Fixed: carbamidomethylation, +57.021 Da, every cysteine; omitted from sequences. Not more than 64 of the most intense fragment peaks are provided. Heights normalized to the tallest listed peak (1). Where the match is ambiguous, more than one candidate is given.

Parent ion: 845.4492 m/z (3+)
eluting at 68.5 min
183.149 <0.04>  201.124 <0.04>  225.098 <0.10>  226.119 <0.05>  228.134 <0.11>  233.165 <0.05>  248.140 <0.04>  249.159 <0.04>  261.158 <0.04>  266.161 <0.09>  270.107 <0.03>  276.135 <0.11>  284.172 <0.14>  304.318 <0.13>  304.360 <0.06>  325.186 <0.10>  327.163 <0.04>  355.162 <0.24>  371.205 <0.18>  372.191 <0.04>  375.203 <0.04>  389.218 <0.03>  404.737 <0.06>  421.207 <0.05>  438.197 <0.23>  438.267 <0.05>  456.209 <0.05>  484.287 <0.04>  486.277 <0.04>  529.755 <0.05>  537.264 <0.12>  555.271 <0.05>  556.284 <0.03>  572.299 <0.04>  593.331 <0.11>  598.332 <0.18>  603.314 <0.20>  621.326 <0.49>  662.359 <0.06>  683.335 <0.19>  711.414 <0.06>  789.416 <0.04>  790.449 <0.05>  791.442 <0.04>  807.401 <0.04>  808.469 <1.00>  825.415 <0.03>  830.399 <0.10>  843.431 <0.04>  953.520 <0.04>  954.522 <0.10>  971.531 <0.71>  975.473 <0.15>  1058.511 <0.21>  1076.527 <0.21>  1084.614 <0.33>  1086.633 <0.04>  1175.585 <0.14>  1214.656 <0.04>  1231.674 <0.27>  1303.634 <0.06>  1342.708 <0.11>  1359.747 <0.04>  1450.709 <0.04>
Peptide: KYESIPAGETVQFIYPINLSHK, probability 99%
PTMs: none
Chemical formula: C118H180N28O34
Error: +1.6 ppm
Protein's organism: Anopheles gambiae
Residues the ladder does not order: K1-E3, S4-I5, P6-A7, G8-E9, H21-K22
Peak labels:
183.149 <0.04>[unknown]  201.124 <0.04>[internal SI]  225.098 <0.10>[internal SH]  226.119 <0.05>[internal PAG]  228.134 <0.11>[internal VQ]  233.165 <0.05>[internal FI-CO]  248.140 <0.04>[internal QF-CO]  249.159 <0.04>[unknown]  261.158 <0.04>[internal FI]  266.161 <0.09>[y(2)-H2O]  270.107 <0.03>[unknown]  276.135 <0.11>[internal QF]  284.172 <0.14>[y(2)]  304.318 <0.13>[unknown]  304.360 <0.06>[unknown]  325.186 <0.10>[internal PIN]  327.163 <0.04>[unknown]  355.162 <0.24>[internal PAGE]  371.205 <0.18>[y(3)]  372.191 <0.04>[unknown]  375.203 <0.04>[internal VQF]  389.218 <0.03>[internal QFI]  404.737 <0.06>[y(7)++]  421.207 <0.05>[b(3)]  438.197 <0.23>[unknown]  438.267 <0.05>[unknown]  456.209 <0.05>[internal PAGET]  484.287 <0.04>[y(4)]  486.277 <0.04>[y(8)++]  529.755 <0.05>[b(10)-H2O++]  537.264 <0.12>[unknown]  555.271 <0.05>[unknown]  556.284 <0.03>[unknown]  572.299 <0.04>[unknown]  593.331 <0.11>[a(5)]  598.332 <0.18>[y(5)]  603.314 <0.20>[b(5)-H2O]  621.326 <0.49>[b(5)]  662.359 <0.06>[internal PINLSH]  683.335 <0.19>[unknown]  711.414 <0.06>[y(6)]  789.416 <0.04>[b(7)]  790.449 <0.05>[y(7)-H2O]  791.442 <0.04>[y(7)-NH3]  807.401 <0.04>[unknown]  808.469 <1.00>[y(7)]  825.415 <0.03>[unknown]  830.399 <0.10>[unknown]  843.431 <0.04>[unknown]  953.520 <0.04>[y(8)-H2O]  954.522 <0.10>[unknown]  971.531 <0.71>[y(8)]  975.473 <0.15>[b(9)]  1058.511 <0.21>[b(10)-H2O]  1076.527 <0.21>[b(10)]  1084.614 <0.33>[y(9)]  1086.633 <0.04>[unknown]  1175.585 <0.14>[b(11)]  1214.656 <0.04>[y(10)-NH3]  1231.674 <0.27>[y(10)]  1303.634 <0.06>[b(12)]  1342.708 <0.11>[y(11)-NH3]  1359.747 <0.04>[y(11)]  1450.709 <0.04>[b(13)]

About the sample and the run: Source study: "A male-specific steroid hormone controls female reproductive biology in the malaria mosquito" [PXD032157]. The specimen is from Anopheles gambiae str. PEST. The sample: material: female atrium (lower reproductive tract); treatment: mated to unlabelled male; time: 24 hours post-mating; extract: pellet (insoluble fraction). Protein digestion was performed with trypsin. Setup: Q Exactive HF, HCD.